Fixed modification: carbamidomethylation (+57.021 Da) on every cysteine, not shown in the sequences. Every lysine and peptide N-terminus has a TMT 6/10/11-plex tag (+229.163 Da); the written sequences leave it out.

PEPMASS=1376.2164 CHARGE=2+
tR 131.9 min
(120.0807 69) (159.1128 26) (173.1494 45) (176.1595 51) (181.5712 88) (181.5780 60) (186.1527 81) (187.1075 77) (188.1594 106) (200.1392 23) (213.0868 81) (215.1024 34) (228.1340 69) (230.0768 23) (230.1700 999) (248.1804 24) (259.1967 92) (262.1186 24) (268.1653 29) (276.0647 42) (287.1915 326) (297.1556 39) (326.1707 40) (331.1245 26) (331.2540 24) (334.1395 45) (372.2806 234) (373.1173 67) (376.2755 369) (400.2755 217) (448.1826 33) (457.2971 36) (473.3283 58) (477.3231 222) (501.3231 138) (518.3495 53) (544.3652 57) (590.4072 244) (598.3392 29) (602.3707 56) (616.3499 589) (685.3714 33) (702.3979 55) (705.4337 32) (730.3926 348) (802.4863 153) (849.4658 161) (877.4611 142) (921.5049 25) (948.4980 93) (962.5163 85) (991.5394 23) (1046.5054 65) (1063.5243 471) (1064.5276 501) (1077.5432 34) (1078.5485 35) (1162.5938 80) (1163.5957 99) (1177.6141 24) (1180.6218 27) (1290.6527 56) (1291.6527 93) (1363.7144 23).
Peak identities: 230.1700 (whole tag); 616.3499 (b4); 1064.5276 (b8 13C); 1063.5243 (b8); 376.2755 (y1); 730.3926 (b5); 287.1915 (b1); 590.4072 (y3); 372.2806 (a2); 477.3231 (y2); 400.2755 (b2); 849.4658 (a6); 802.4863 (y5); 877.4611 (b6); 501.3231 (b3); 1163.5957 (b9 13C); 948.4980 (b7); 259.1967 (a1); 962.5163 (y6); 213.0868 (internal-PD); 1162.5938 (b9); 187.1075 (internal-VS); 120.0807 (imm(F)); 228.1340 (internal-VQ); 373.1173 (internal-DCP); 1046.5054 (b8-17); 473.3283 (a3); 1290.6527 (b10); 702.3979 (a5); 334.1395 (internal-FAD); 276.0647 (internal-DC); 326.1707 (internal-PDL); 1078.5485 (y7 13C); 1077.5432 (y7); 215.1024 (internal-DV); 448.1826 (internal-DNFA); 705.4337 (y4); 598.3392 (b4-18); 159.1128 (internal-VS-28); 331.1245 (internal-TDN); 262.1186 (internal-NF); 200.1392 (internal-VQ-28); 230.0768 (internal-DN)
Likeliest peptide: GLTDNFADVQVSVVDCPDLTK
ID confidence: confident
Not ruled out: none
Modified residues: only the fixed ones | Cleavages seen: 17 of 20 | From protein: Ester hydrolase C11orf54 homolog (Q91V76) | Residues: 23-43 | Taxon: Mus musculus | Measured neutral mass: 2750.418 Da

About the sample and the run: The sample was prepared from Mus musculus. Recorded for this sample: strain: C57BL/6J background; material: hippocampus; time: postnatal day 20; extract: total proteome (phospho-enrichment flow-through), high-pH reversed-phase fraction; tmt mix: 5 control and 5 Ndr1/2 double knockout hippocampi; fraction: high-pH fraction 4. The digestion used trypsin. Acquisition details: instrument Orbitrap Eclipse, fragmentation HCD.